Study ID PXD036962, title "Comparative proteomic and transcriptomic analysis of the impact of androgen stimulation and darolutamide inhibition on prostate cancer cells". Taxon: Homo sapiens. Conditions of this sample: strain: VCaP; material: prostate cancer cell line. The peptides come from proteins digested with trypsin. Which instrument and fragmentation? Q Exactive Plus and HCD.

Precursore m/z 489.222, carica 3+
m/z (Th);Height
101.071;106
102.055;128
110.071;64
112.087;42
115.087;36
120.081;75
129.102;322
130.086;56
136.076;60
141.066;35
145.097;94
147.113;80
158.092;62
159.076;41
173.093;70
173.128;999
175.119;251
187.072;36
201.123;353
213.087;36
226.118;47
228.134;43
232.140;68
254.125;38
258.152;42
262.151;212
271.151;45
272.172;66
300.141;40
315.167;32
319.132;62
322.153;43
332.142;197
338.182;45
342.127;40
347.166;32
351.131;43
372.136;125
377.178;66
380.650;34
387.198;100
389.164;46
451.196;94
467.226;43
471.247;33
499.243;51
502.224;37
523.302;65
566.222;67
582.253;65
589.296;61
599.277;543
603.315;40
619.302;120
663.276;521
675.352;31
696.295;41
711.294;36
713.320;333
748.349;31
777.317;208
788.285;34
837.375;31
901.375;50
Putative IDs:
* NRPMQQEDEYR (90%)
Formula: C59H92N20O22S; Residues the ladder does not order: N1-R2, P3-M4
Assignments: 101.071 = imm(Q) | 102.055 = imm(E) | 112.087 = imm(R-NH3) | 136.076 = imm(Y) | 158.092 = y1-NH3 | 175.119 = y1 | 254.125 = b2-NH3 | 271.151 = b2 | 338.182 = y2 | 467.226 = y3 | 471.247 = a4 | 499.243 = b4 | 582.253 = y4 | 711.294 = y5